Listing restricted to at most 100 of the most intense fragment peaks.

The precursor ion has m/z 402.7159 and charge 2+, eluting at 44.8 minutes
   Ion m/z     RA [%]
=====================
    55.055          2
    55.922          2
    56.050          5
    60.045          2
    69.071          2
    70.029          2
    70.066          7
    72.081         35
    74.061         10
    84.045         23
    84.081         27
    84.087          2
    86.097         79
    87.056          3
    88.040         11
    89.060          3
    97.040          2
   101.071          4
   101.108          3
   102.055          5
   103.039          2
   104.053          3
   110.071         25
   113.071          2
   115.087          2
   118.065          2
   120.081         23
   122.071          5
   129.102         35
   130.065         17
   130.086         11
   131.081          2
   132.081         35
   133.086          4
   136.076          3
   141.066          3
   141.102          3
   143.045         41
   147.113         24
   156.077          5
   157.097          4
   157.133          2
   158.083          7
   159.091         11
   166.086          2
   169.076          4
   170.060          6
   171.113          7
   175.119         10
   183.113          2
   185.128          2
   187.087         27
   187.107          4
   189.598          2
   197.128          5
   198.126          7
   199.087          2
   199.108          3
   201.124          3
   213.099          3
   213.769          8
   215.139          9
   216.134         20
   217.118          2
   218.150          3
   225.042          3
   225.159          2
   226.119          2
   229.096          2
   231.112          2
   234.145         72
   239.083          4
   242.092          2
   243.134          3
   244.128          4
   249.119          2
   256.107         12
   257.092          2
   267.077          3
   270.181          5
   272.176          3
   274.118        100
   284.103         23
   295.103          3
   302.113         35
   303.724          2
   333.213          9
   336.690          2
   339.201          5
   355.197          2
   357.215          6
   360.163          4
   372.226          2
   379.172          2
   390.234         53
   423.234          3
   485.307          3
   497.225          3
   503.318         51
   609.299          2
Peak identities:
m/z 147.11: y1+ +K
m/z 234.15: y2+ +S
m/z 333.21: y3+ +V
m/z 390.23: y4+ +G
m/z 503.32: y5+ +L
m/z 302.11: b2+ +DW
m/z 129.10: y1-H2O+
m/z 130.09: y1-NH3+
m/z 216.13: y2-H2O+
m/z 217.12: y2-NH3+
m/z 372.23: y4-H2O+
m/z 187.11: y4-NH3++
m/z 485.31: y5-H2O+
m/z 336.69: y6-NH3++
m/z 284.10: b2-H2O+
m/z 88.04: a1+
m/z 274.12: a2+
m/z 157.10: GV internal
m/z 171.11: LG internal
m/z 226.12: GVS-H2O internal
m/z 244.13: GVS internal
m/z 270.18: LGV internal
m/z 357.22: LGVS internal
m/z 60.05: imm. S
m/z 72.08: imm. V
m/z 84.08: imm. K-NH3
m/z 86.10: imm. L/I
m/z 101.11: imm. K
m/z 159.09: imm. W
Best hit: DWLGVSK
How sure: 99%
Modified residues: none | Backbone bonds with an ion: 5 of 6 | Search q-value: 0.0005 | From protein: Uracil-DNA glycosylase (Udg4) (R53137_KAKDMLNK_00107, A0ABM9MLZ1) | Species: Fructobacillus tropaeoli | Precursor neutral mass: 803.417 Da | Stretches of unproven order: D1-W2

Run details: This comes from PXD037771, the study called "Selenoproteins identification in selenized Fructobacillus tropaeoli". The material is from Fructobacillus tropaeoli. The sample: strain: CRL 2034; material: cell-free extract; medium: MRSf; time: 24 h growth; extract: size-exclusion chromatography selenium peak fraction, trypsin digest. Cleaved with trypsin. Setup: Q Exactive HF, HCD.